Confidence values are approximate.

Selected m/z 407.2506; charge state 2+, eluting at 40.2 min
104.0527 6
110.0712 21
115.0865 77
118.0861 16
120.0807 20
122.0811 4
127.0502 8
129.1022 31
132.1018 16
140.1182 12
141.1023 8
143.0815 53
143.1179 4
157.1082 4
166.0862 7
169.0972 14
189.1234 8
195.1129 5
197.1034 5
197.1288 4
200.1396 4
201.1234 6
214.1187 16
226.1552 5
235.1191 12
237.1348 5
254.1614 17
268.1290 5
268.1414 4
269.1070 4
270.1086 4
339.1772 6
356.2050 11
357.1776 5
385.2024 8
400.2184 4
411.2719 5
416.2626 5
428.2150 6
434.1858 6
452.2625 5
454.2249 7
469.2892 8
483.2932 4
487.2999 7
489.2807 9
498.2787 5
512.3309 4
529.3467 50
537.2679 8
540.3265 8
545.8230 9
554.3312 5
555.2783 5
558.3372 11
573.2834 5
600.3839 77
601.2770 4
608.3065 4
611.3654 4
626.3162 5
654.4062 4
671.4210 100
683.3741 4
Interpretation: AAAAGRIAI 0.95
Precursor mass error: -0.2 ppm | Explained intensity: 50% | Bond coverage: 6 of 8 | Source protein: Polypyrimidine tract-binding protein 1 (PTBP1, P26599) | Protein positions: 346-354 | Taxon: Homo sapiens | Stretches of unproven order: G5-R6
Assignments: {"115.0865": "a2", "132.1018": "y1", "143.0815": "b2", "214.1187": "b3", "356.2050": "internal AAGR", "498.2787": "b6", "529.3467": "y5", "600.3839": "y6", "611.3654": "b7", "671.4210": "y7"}

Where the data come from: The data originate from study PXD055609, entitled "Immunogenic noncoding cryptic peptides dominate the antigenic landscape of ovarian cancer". Sample from Homo sapiens. Sample conditions: clinical group: metastatic ovarian cancer; extract: HLA class I immunopeptidome. These peptides were analyzed without prior protease digestion. For these measurements the instrument was Orbitrap Eclipse and fragmentation was done by HCD.